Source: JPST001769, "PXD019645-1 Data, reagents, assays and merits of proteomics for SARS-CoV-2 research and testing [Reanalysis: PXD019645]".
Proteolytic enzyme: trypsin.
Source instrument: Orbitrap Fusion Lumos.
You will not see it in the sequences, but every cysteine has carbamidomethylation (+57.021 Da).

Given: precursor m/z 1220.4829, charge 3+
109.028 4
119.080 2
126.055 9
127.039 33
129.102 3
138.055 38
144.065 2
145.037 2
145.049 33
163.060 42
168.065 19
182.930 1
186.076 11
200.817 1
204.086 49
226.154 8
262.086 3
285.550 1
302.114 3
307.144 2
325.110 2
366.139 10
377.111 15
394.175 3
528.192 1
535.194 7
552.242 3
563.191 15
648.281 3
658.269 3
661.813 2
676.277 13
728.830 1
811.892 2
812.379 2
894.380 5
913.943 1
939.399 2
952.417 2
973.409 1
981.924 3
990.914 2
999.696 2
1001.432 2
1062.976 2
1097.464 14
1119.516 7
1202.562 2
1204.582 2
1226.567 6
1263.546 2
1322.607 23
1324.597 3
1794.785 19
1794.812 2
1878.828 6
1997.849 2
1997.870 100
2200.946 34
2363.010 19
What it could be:
1) TCDWLPKPN[Glycan:HexNAc2Hex9]MSASCK | 90%
Calculated mass: 3658.4241 Da; Precursor error: +0.8 ppm; Matched intensity: 64%; Bond coverage: 8 of 14; Order not fixed by the main ion series: T1-C2, P6-K7, P8-M10, S11-A12, C14-K15
Fragment matches: 307.14 y(2); 394.18 y(3); 552.24 y(5); 894.38 y(8); 1119.52 y(10); 262.09 b(2); 377.11 b(3); 563.19 b(4); 676.28 b(5); 129.10 y(1)-H2O; 658.27 b(5)-H2O; 535.19 a(4); 648.28 a(5); 138.06 ox HexNAc fragment; 144.07 ox HexNAc fragment; 168.07 ox HexNAc-2H2O; 186.08 ox HexNAc-H2O; 204.09 ox HexNAc; 366.14 ox HexHexNAc; 528.19 ox Hex2HexNAc; 1794.79 Y0; 1997.87 Y1; 2200.95 Y2; 2363.01 Y3; 226.15 int PK; 302.11 int DW